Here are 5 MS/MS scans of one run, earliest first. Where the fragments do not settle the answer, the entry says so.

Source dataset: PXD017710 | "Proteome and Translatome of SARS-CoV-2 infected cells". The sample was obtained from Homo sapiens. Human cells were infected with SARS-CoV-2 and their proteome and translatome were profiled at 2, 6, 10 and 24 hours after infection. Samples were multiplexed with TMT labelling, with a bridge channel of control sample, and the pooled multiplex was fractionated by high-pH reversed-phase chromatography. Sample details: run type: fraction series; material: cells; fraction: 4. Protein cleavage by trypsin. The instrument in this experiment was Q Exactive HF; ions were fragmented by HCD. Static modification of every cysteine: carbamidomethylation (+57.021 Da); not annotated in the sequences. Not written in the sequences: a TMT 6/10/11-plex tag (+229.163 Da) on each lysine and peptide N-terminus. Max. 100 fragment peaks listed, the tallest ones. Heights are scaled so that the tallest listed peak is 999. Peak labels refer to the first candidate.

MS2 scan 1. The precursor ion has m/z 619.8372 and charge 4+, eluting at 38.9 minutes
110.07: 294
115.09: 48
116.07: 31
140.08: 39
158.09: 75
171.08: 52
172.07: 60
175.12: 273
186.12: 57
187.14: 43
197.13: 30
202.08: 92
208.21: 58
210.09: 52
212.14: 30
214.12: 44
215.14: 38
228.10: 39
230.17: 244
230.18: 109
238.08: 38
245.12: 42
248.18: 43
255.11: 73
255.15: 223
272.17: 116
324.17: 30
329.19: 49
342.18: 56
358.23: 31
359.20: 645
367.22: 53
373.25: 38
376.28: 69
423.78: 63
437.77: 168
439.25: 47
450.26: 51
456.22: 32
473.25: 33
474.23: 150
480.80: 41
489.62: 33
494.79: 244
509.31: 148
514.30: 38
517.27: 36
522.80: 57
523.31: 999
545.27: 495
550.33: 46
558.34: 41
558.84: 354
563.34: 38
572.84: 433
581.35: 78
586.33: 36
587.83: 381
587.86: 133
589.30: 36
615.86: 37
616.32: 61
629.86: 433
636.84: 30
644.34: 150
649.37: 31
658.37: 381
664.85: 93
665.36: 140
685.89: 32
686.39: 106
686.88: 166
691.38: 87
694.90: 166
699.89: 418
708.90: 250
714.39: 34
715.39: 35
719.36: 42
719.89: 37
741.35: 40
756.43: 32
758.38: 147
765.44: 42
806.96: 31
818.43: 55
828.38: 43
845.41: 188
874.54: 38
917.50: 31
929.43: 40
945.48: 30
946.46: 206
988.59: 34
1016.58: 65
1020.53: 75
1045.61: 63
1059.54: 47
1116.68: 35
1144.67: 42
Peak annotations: 175.12 y1 | 272.17 y2 | 359.20 y3 | 474.23 y4 | 545.27 y5 | 644.34 y6 | 758.38 y7 | 845.41 y8 | 946.46 y9 | 1059.54 y10 | 373.25 b3 2+ | 874.54 b4 | 437.77 b4 2+ | 988.59 b5 | 494.79 b5 2+ | 1045.61 b6 | 523.31 b6 2+ | 1144.67 b7 | 572.84 b7 2+ | 629.86 b8 2+ | 658.37 b9 2+ | 708.90 b10 2+ | 765.44 b11 2+ | 158.09 y1-NH3 | 255.15 y2-NH3 | 342.18 y3-NH3 | 456.22 y4-H2O | 741.35 y7-NH3 | 828.38 y8-NH3 | 929.43 y9-NH3 | 514.30 b6-H2O 2+ | 649.37 b9-H2O 2+ | 699.89 b10-H2O 2+ | 756.43 b11-H2O 2+ | 806.96 b12-H2O 2+ | 1116.68 a7 | 172.07 NG internal | 186.12 VN-CO internal | 187.14 TL-CO internal | 197.13 TL-H2O internal | 202.08 SN internal | 214.12 VN internal | 215.14 TL internal | 230.17 whole tag
Peptide matches:
1. KGTENGVNGTLTSNVADSPR via the M+1 peak (prob. 0.99)
Elemental formula: C97[13C]8H177N29[15N]2O37
Backbone bonds with an ion: 17 of 19
From protein: Translocating chain-associated membrane protein 1 (TRAM1, Q15629)
Organism: Homo sapiens
Observed mass: 2475.320 Da (M+1 peak)

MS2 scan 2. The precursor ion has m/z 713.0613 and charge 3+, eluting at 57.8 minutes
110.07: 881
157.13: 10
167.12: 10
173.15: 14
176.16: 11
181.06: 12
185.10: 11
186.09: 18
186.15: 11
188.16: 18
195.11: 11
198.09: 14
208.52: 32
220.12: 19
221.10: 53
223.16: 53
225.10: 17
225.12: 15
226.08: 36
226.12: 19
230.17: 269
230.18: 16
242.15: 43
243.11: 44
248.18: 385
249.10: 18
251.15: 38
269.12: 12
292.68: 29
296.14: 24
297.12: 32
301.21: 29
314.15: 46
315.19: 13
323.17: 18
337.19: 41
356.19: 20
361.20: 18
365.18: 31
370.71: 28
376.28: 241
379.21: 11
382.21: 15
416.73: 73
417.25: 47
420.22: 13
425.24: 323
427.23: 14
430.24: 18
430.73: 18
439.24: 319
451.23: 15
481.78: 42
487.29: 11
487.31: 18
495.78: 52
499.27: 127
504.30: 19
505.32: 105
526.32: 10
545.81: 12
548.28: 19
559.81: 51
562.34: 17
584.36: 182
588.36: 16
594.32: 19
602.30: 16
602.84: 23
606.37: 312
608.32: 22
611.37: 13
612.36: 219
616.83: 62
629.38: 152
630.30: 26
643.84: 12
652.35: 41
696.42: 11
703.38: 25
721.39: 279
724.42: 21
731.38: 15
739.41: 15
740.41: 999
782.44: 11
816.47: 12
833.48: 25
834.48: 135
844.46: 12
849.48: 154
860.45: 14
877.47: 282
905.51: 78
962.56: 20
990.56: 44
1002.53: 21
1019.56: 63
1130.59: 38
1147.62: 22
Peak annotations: 376.28 y1 | 505.32 y2 | 606.37 y3 | 721.39 y4 | 361.20 y4 2+ | 834.48 y5 | 905.51 y6 | 1019.56 y7 | 1147.62 y8 | 629.38 b4 | 740.41 b5 | 877.47 b6 | 439.24 b6 2+ | 990.56 b7 | 495.78 b7 2+ | 559.81 b8 2+ | 616.83 b9 2+ | 652.35 b10 2+ | 487.31 y2-H2O | 588.36 y3-H2O | 703.38 y4-H2O | 816.47 y5-H2O | 1002.53 y7-NH3 | 1130.59 y8-NH3 | 499.27 b3-NH3 | 611.37 b4-H2O | 612.36 b4-NH3 | 860.45 b6-NH3 | 430.24 b6-H2O 2+ | 430.73 b6-NH3 2+ | 608.32 b9-NH3 2+ | 643.84 b10-NH3 2+ | 849.48 a6 | 962.56 a7 | 186.09 NA internal | 221.10 Q[Ammonia-loss]H-CO internal | 223.16 HI-CO internal | 225.12 IQ[Ammonia-loss] internal | 242.15 IQ internal | 243.11 QN internal | 249.10 Q[Ammonia-loss]H internal | 251.15 HI internal | 314.15 QNA internal | 356.19 IQN internal | 379.21 HIQ internal | 427.23 IQNA internal | 110.07 H immonium | 230.17 whole tag
Peptide matches:
1. QASIQ[Ammonia-loss]HIQNAIDTEK (prob. 0.70)
2. Q[Ammonia-loss]ASIQHIQNAIDTEK (prob. 0.05)
3. something else (prob. 0.25)
Observed mass: 2136.162 Da

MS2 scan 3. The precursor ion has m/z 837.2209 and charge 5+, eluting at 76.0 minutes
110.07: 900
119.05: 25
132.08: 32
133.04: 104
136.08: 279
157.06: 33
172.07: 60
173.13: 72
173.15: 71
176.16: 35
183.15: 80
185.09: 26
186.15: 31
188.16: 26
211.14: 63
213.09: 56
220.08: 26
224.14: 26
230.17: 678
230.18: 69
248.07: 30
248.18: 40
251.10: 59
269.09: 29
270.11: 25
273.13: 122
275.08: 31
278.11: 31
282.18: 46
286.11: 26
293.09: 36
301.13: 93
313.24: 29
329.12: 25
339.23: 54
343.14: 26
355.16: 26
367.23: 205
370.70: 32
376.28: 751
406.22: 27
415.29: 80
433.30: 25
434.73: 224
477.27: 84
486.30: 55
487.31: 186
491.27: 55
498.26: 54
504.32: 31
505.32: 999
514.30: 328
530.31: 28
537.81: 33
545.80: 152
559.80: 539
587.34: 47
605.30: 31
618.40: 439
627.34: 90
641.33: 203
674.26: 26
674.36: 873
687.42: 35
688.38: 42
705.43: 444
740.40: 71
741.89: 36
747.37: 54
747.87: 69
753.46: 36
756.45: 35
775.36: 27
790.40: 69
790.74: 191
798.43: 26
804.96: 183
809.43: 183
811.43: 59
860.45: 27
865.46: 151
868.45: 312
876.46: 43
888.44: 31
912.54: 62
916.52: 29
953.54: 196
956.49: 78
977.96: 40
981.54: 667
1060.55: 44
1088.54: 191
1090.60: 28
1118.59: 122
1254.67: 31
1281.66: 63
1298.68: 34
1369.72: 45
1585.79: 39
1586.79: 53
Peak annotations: 376.28 y1 | 505.32 y2 | 618.40 y3 | 705.43 y4 | 865.46 y5 | 367.23 b1 | 514.30 b2 | 740.40 b4 | 370.70 b4 2+ | 811.43 b5 | 406.22 b5 2+ | 868.45 b6 | 434.73 b6 2+ | 981.54 b7 | 491.27 b7 2+ | 1118.59 b8 | 559.80 b8 2+ | 1281.66 b9 | 641.33 b9 2+ | 747.37 b11 2+ | 977.96 b16 2+ | 790.40 b18 3+ | 860.45 b20 3+ | 487.31 y2-H2O | 687.42 y4-H2O | 339.23 a1 | 486.30 a2 | 953.54 a7 | 1090.60 a8 | 172.07 NG internal | 183.15 PL-CO internal | 185.09 PD-CO internal | 211.14 PL internal | 213.09 PD internal | 220.08 CS-CO internal | 248.07 CS internal | 273.13 HY-CO internal | 275.08 NC internal | 278.11 YN internal | 282.18 PLA internal | 286.11 NGN internal | 301.13 HY internal | 355.16 PEAG internal | 415.29 GK internal | 498.26 PLATD internal | 530.31 DGK internal | 587.34 GDGK internal | 605.30 PEAGIH internal | 110.07 H immonium | 133.04 C(cam) immonium | 136.08 Y immonium | 230.17 whole tag | 747.87 b11 2+ isotope | 790.74 b18 3+ isotope
Peptide matches:
1. HFPEAGIHYPDSTTGDGKPLATDYNGNCSLEK via the M+3 peak (prob. 0.45)
2. HFPEAGIHYPDSTTGDGKPLATDYN[Deamidated]GNCSLEK via the M+2 peak (prob. 0.35)
3. HFPEAGIHYPDSTTGDGKPLATDYNGN[Deamidated]CSLEK via the M+2 peak (prob. 0.20)
From protein: NADH dehydrogenase [ubiquinone] 1 alpha subcomplex subunit 10, mitochondrial (NDUFA10, O95299)
Organism: Homo sapiens
Observed mass: 4181.068 Da (M+3 peak)

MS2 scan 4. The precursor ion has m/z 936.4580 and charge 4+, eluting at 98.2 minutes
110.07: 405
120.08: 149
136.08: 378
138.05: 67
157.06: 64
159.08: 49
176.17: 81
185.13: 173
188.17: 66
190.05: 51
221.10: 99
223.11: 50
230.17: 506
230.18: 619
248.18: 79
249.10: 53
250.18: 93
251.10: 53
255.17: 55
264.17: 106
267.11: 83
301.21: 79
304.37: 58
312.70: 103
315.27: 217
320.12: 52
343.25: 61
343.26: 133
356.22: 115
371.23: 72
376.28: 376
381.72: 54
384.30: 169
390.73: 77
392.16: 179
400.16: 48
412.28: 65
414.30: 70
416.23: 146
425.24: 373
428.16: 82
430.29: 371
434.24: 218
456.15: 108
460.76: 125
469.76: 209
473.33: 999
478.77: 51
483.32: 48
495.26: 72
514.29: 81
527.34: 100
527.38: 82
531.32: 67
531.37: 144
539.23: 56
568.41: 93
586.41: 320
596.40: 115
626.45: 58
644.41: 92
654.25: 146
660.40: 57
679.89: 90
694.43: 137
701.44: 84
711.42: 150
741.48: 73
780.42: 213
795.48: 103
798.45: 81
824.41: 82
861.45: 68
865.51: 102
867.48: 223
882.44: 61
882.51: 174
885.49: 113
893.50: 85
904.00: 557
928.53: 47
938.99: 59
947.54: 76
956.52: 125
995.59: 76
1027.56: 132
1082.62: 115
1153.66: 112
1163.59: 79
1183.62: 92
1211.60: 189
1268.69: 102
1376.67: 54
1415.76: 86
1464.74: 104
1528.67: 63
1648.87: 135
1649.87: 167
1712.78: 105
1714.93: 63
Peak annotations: 376.28 y1 | 473.33 y2 | 586.41 y3 | 701.44 y4 | 343.25 b1 | 430.29 b2 | 527.34 b3 | 711.42 b5 | 798.45 b6 | 885.49 b7 | 956.52 b8 | 1027.56 b9 | 568.41 y3-H2O | 947.54 y6-CH4SO | 412.28 b2-H2O | 867.48 b7-H2O | 1183.62 b11-H2O | 928.53 a8 | 120.08 F immonium | 136.08 Y immonium | 230.17 whole tag
Peptide matches:
1. LSPPSSSAASSYSFSDLNSTRGDADM[Oxidation]YDLPK via the M+2 peak (prob. 0.90)
Elemental formula: C155[13C]8H252N38[15N]2O58S
Backbone bonds with an ion: 12 of 30
From protein: Emerin (EMD, P50402)
Organism: Homo sapiens
Observed mass: 3741.803 Da (M+2 peak)

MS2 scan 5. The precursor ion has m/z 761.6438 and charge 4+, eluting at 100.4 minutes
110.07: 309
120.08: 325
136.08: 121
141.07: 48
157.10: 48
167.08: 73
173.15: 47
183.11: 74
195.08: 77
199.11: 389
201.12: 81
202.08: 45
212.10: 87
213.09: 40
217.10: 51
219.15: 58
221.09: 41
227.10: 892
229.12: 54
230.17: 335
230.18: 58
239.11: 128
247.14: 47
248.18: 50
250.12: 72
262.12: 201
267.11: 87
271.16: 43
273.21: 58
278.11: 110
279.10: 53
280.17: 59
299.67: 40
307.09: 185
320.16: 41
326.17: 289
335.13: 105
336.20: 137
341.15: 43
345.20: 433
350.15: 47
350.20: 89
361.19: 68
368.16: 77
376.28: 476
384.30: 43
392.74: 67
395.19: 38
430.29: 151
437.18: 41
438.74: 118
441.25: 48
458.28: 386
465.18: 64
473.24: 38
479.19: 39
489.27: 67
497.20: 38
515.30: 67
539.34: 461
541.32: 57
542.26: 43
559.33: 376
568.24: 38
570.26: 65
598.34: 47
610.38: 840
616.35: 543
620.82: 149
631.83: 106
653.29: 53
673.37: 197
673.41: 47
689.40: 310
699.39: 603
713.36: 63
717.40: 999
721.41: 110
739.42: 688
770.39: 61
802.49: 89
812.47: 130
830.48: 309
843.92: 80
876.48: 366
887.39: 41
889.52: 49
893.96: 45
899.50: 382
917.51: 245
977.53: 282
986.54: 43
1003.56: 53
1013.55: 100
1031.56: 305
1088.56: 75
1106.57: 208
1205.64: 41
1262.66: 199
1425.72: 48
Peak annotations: 376.28 y1 | 539.34 y2 | 610.38 y3 | 739.42 y4 | 876.48 y5 | 438.74 y5 2+ | 977.53 y6 | 489.27 y6 2+ | 1106.57 y7 | 1205.64 y8 | 1262.66 y9 | 631.83 y9 2+ | 1425.72 y10 | 713.36 y10 2+ | 770.39 y11 2+ | 843.92 y12 2+ | 345.20 b1 | 458.28 b2 | 559.33 b3 | 616.35 b4 | 717.40 b5 | 830.48 b6 | 917.51 b7 | 1031.56 b8 | 721.41 y4-H2O | 1088.56 y7-H2O | 541.32 b3-H2O | 598.34 b4-H2O | 699.39 b5-H2O | 812.47 b6-H2O | 899.50 b7-H2O | 1013.55 b8-H2O | 430.29 a2 | 689.40 a5 | 802.49 a6 | 889.52 a7 | 1003.56 a8 | 157.10 GV internal | 183.11 LS-H2O internal | 199.11 PE-CO internal | 201.12 LS internal | 202.08 SN internal | 212.10 NP internal | 219.15 VF-CO internal | 221.09 YG internal | 227.10 PE internal | 229.12 EV internal | 239.11 TH internal | 247.14 VF internal | 250.12 NY-CO internal | 262.12 FN internal | 267.11 HE internal | 278.11 NY internal | 320.16 YGV internal | 326.17 PEV internal | 335.13 NYG internal | 341.15 NPE internal | 350.15 ETH-H2O internal | 361.19 VFN internal | 368.16 ETH internal | 473.24 PEVF internal | 497.20 ETHE internal | 110.07 H immonium | 120.08 F immonium | 136.08 Y immonium | 230.17 whole tag
Peptide matches:
1. DITGTLSNPEVFNYGVETHEAYK via the M+1 peak (prob. 0.99)
Elemental formula: C131[13C]8H210N30[15N]2O44
Backbone bonds with an ion: 20 of 22
From protein: Ribosyldihydronicotinamide dehydrogenase [quinone] (NQO2, P16083)
Organism: Homo sapiens
Observed mass: 3042.546 Da (M+1 peak)